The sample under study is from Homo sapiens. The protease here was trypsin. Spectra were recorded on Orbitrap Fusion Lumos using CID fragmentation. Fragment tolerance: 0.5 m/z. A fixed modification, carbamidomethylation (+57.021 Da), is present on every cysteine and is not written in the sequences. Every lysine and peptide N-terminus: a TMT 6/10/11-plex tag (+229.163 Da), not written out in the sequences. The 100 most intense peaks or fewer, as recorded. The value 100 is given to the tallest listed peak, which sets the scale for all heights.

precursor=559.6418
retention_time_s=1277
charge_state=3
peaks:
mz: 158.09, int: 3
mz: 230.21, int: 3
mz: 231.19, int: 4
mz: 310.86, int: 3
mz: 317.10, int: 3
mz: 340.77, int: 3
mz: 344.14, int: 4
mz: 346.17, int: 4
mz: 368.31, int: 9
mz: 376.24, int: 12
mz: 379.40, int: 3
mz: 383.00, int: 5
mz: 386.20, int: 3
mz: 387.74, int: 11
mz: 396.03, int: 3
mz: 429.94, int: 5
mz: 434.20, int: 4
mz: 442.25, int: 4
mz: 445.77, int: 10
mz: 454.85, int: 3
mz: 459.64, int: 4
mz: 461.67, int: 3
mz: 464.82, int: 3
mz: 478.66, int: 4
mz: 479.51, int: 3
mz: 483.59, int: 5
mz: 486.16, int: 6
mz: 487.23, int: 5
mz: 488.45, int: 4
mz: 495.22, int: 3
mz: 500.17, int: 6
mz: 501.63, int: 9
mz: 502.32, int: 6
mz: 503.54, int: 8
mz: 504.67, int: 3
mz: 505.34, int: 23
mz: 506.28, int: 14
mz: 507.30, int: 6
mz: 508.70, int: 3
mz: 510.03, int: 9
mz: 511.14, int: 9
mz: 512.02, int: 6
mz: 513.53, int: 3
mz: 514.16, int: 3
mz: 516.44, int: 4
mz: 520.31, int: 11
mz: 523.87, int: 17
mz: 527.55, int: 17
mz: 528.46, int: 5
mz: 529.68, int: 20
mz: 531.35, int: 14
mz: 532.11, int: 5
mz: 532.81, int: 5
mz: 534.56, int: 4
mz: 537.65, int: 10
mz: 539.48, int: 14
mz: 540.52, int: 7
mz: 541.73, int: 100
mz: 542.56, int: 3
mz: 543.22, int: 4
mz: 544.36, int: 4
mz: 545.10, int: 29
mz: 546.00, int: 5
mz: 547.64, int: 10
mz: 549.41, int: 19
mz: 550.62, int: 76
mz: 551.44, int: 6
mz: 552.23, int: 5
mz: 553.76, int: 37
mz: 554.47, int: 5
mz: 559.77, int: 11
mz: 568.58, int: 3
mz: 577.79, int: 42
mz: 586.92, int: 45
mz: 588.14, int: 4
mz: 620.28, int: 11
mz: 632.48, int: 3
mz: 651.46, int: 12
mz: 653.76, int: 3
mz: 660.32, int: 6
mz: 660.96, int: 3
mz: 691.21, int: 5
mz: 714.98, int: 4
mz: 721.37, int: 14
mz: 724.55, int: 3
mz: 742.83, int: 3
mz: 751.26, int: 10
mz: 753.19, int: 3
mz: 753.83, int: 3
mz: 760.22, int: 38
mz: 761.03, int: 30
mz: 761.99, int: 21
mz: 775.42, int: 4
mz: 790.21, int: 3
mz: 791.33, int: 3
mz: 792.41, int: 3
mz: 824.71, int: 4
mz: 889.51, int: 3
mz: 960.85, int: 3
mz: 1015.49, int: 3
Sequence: RHQGTFTDEK
Probability: 0.99
Lower-ranked matches: none close
Mods: only the fixed ones | Formula: C67[13C]8H119N19[15N]2O22 | Theoretical neutral mass: 1675.9048 Da | Error: -0.7 ppm | Bonds covered: 6 of 9 | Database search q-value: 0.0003 | Taxon: Homo sapiens
Peak identities: b8++ (586.92) | y8++ (577.79) | precursor-H2O+++ (553.76) | y2 (505.34) | b7++ (529.68) | y4 (721.37) | b9++ or b3 (651.46) | y1 (376.24) | b7-H2O++ (520.31) | y3 (620.28) | b1 (386.20)